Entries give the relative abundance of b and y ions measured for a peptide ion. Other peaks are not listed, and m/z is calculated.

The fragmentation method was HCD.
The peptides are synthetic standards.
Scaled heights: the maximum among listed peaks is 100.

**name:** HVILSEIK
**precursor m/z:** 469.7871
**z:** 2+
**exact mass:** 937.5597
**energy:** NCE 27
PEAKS
147.1128[40] "y1"
237.1346[100] "b2"
260.1969[61] "y2"
350.2187[16] "b3"
389.2395[2] "y3"
463.3027[12] "b4"
476.2715[9] "y4"
550.3348[4] "b5"
589.3555[10] "y5"
679.3774[26] "b6"
702.4396[64] "y6"
792.4614[6] "b7"
801.5081[23] "y7"
END

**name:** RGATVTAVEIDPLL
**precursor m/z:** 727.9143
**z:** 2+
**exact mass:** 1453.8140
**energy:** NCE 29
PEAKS
132.1019[2] "y1"
245.1860[7] "y2"
329.1876[3] "b7++"
342.2387[54] "y3"
378.7218[9] "b8++"
443.2431[11] "b9++"
457.2657[12] "y4"
485.2831[3] "b5"
499.7851[4] "b10++"
557.2986[4] "b11++"
586.3307[4] "b6"
605.8250[13] "b12++"
657.3679[12] "b7"
662.3670[1] "b13++"
699.3923[2] "y6"
756.4363[24] "b8"
885.4789[29] "b9"
998.5629[24] "b10"
1113.5898[100] "b11"
1323.7267[2] "b13"
END

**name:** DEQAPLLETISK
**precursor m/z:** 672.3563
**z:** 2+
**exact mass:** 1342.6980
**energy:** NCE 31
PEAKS
147.1128[2] "y1"
234.1448[8] "y2"
245.0768[33] "b2"
347.2289[3] "y3"
373.1354[53] "b3"
444.1725[22] "b4"
448.2766[12] "y4"
450.7737[18] "y8++"
577.3192[10] "y5"
690.4033[11] "y6"
803.4873[5] "y7"
900.5400[100] "y8"
971.5771[26] "y9"
1099.6357[4] "y10"
END

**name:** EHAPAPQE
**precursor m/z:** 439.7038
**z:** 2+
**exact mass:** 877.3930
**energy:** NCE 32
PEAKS
148.0604[25] "y1"
267.1088[46] "b2"
276.1190[6] "y2"
302.1479[5] "b6++"
338.1459[54] "b3"
373.1718[17] "y3"
435.1987[9] "b4"
506.2358[100] "b5"
603.2885[8] "b6"
731.3471[4] "b7"
END

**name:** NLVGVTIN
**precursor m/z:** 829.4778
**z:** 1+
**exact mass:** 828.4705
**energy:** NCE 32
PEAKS
133.0608[10] "y1"
228.1343[98] "b2"
246.1448[20] "y2"
327.2027[81] "b3"
347.1925[11] "y3"
384.2242[100] "b4"
446.2609[3] "y4"
483.2926[26] "b5"
503.2824[4] "y5"
584.3402[16] "b6"
602.3508[5] "y6"
697.4243[5] "b7"
END

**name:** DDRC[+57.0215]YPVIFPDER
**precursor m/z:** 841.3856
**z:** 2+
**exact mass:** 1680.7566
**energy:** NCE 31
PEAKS
175.1190[14] "y1"
304.1616[100] "y2"
387.1623[5] "b3"
516.2413[8] "y4"
547.1929[3] "b4"
663.3097[7] "y5"
710.2562[2] "b5"
726.3586[33] "y11++"
776.3937[4] "y6"
783.8721[52] "y12++"
906.3774[3] "b7"
972.5149[13] "y8"
1019.4615[7] "b8"
1135.5782[4] "y9"
1166.5299[7] "b9"
1263.5826[8] "b10"
1295.6089[4] "y10"
1378.6096[58] "b11"
1507.6522[4] "b12"
END

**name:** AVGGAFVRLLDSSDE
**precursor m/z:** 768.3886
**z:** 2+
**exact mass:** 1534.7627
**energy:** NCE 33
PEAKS
148.0604[36] "y1"
171.1128[60] "b2"
228.1343[12] "b3"
263.0874[60] "y2"
285.1557[14] "b4"
350.1194[16] "y3"
356.1928[10] "b5"
437.1514[8] "y4"
503.2613[8] "b6"
552.1784[6] "y5"
602.3297[2] "b7"
665.2625[2] "y6"
758.4308[13] "b8"
778.3465[2] "y7"
871.5148[10] "b9"
934.4476[22] "y8"
984.5989[28] "b10"
1033.5160[33] "y9"
1099.6259[35] "b11"
1180.5845[39] "y10"
1186.6578[11] "b12"
1251.6216[12] "y11"
1273.6899[10] "b13"
1308.6431[13] "y12"
1365.6644[100] "y13"
1388.7168[9] "b14"
END

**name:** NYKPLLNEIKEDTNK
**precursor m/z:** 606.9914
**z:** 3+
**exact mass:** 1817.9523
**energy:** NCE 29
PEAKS
136.0744[8] "Y immonium"
147.1128[8] "y1"
261.1557[3] "y2"
278.1135[10] "b2"
362.2034[10] "y3"
367.6876[5] "y6++"
406.2085[2] "b3"
424.2296[6] "y7++"
477.2303[5] "y4"
486.7611[3] "b8++"
545.7724[3] "y9++"
602.3144[6] "y10++"
616.3453[5] "b5"
658.8564[3] "y11++"
707.3828[100] "y12++"
734.3679[16] "y6"
771.4303[25] "y13++"
843.4723[3] "b7"
847.4520[6] "y7"
852.9620[3] "y14++"
972.5149[6] "b8"
976.4946[3] "y8"
1085.5990[3] "b9"
1090.5375[5] "y9"
1203.6216[3] "y10"
END

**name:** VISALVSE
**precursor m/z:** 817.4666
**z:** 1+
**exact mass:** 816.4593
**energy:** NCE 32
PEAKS
213.1598[28] "b2"
235.0925[12] "y2"
300.1918[15] "b3"
334.1609[4] "y3"
371.2289[100] "b4"
447.2449[4] "y4"
484.3130[41] "b5"
583.3813[6] "b6"
END

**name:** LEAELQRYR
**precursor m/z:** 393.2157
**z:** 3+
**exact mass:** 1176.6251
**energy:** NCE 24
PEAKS
175.1190[1] "y1"
243.1339[7] "b2"
368.2166[5] "y5++"
432.7379[4] "y6++"
468.2565[100] "y7++"
532.7778[81] "y8++"
END

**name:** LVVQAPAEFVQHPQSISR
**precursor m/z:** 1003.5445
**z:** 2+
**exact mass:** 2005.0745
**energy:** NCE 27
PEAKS
175.1190[3] "y1"
213.1598[18] "b2"
262.1510[6] "y2"
312.2282[6] "b3"
440.2867[9] "b4"
462.2671[2] "y4"
511.3239[22] "b5"
687.3784[44] "y6"
748.3862[57] "y13++"
783.9048[30] "y14++"
808.4564[3] "b8"
824.4373[20] "y7"
847.9341[18] "y15++"
897.4683[30] "y16++"
947.0025[3] "y17++"
952.4959[15] "y8"
1051.5643[10] "y9"
1182.6517[2] "b11"
1198.6327[14] "y10"
1319.7107[13] "b12"
1327.6753[7] "y11"
1398.7124[6] "y12"
1495.7653[100] "y13"
1566.8024[22] "y14"
1694.8608[7] "y15"
END

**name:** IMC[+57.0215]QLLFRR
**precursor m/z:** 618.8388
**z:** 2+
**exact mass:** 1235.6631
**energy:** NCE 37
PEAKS
175.1190[100] "y1"
245.1318[17] "b2"
331.2201[4] "y2"
405.1625[16] "b3"
416.7612[9] "y6++"
478.2885[5] "y3"
496.7766[30] "y7++"
533.2211[17] "b4"
562.2968[56] "y8++"
591.3726[14] "y4"
646.3051[9] "b5"
704.4566[7] "y5"
832.5152[9] "y6"
992.5458[13] "y7"
1062.5587[12] "b8"
1123.5863[4] "y8"
END

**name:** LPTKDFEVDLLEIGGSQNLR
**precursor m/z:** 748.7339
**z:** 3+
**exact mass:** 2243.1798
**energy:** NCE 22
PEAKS
175.1190[3] "y1"
402.2459[5] "y3"
422.7354[14] "y8++"
487.2567[7] "y9++"
523.2637[5] "b9++"
530.3045[3] "y4"
543.7988[3] "y10++"
579.8057[20] "b10++"
617.3365[10] "y5"
636.3477[19] "b11++"
674.3580[37] "y6"
700.8690[68] "b12++"
731.3795[100] "y7"
757.4111[31] "b13++"
771.9097[3] "y14++"
785.9218[14] "b14++"
814.4325[2] "b15++"
831.4247[2] "b7"
844.4636[32] "y8"
930.4931[3] "b8"
973.5061[24] "y9"
1045.5200[2] "b9"
1086.5902[5] "y10"
1158.6041[10] "b10"
1271.6882[5] "b11"
1400.7307[12] "b12"
END

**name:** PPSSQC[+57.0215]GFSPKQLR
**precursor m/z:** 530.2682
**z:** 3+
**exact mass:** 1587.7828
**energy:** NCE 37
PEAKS
175.1190[23] "y1"
195.1128[5] "b2"
272.6819[3] "y4++"
282.1448[5] "b3"
288.2030[12] "y2"
321.2083[28] "y5++"
364.7243[13] "y6++"
369.1768[5] "b4"
416.2616[30] "y3"
438.2585[2] "y7++"
466.7693[5] "y8++"
497.2354[12] "b5"
544.3566[26] "y4"
546.7845[17] "y9++"
610.8138[4] "y10++"
641.4093[100] "y5"
651.3008[1] "b12++"
654.3299[16] "y11++"
657.2661[4] "b6"
697.8459[27] "y12++"
714.2875[17] "b7"
728.4413[58] "y6"
746.3723[24] "y13++"
861.3560[5] "b8"
875.5098[15] "y7"
932.5312[37] "y8"
948.3880[2] "b9"
1092.5619[32] "y9"
1220.6205[5] "y10"
1307.6525[6] "y11"
1394.6846[5] "y12"
END